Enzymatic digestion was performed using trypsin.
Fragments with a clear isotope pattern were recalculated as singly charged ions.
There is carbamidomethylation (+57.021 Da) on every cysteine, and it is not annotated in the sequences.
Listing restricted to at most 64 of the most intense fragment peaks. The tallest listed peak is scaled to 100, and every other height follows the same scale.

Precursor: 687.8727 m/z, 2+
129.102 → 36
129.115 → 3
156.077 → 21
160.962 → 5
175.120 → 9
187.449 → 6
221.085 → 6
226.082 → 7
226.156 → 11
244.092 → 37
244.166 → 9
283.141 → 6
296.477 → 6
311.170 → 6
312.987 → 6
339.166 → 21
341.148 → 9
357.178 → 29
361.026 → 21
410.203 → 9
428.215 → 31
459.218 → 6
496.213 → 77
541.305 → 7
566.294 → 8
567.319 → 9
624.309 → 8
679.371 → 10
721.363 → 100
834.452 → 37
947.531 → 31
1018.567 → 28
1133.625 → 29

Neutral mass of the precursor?
1373.731 Da. Working: subtract the proton mass 1.00728 from the m/z, then multiply by 2.

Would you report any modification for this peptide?
Modifications to report: none.

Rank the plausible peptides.
ENLAILPKPNEH (prob. 99%)

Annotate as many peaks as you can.
  156.077 y1
  496.213 y4
  624.309 y5
  721.363 y6
  834.452 y7
  947.531 y8
  1018.567 y9
  244.092 b2
  357.178 b3
  428.215 b4
  541.305 b5
  226.082 b2-H2O
  339.166 b3-H2O
  410.203 b4-H2O
  226.156 int(PK)
  341.148 int(PNE)
  566.294 int(PKPNE)

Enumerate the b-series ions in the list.
b2, b3, b4 and b5.

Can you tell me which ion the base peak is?
Identity of m/z 721.363: y6 - the last 6 residues (PKPNEH), charge 1+.

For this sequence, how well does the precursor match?
We calculate m/z 687.8724, so the error is +0.4 ppm.

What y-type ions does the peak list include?
y1, y4, y5, y6, y7, y8 and y9.